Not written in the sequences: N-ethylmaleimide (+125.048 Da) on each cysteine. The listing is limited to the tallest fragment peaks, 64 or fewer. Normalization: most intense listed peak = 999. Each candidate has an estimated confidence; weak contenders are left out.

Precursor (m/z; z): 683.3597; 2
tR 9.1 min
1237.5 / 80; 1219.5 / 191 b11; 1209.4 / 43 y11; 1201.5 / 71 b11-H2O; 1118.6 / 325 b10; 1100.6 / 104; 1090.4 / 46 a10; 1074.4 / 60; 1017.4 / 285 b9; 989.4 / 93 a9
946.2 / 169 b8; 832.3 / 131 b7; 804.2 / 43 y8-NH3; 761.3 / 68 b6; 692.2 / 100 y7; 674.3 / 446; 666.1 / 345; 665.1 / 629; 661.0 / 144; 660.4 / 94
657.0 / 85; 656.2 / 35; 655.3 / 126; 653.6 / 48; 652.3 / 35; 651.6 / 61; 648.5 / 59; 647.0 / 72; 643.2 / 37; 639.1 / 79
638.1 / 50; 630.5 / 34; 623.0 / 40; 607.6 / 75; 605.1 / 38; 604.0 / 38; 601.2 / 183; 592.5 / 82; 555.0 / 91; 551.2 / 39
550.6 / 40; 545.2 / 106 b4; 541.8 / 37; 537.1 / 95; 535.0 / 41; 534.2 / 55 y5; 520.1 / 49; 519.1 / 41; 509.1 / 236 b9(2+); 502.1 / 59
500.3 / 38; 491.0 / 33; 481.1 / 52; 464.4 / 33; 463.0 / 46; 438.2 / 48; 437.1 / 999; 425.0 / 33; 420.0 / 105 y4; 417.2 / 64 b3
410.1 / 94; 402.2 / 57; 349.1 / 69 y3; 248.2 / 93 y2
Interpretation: RFIQESANATTK
P(correct): 99%
Modified residues: none | Matched intensity: 31% | Order not fixed by the main ion series: F2-I3

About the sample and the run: Digest: trypsin. Instrument: Orbitrap Fusion Lumos; fragmentation: CID. The fragment scans are low resolution (about ±0.5 m/z).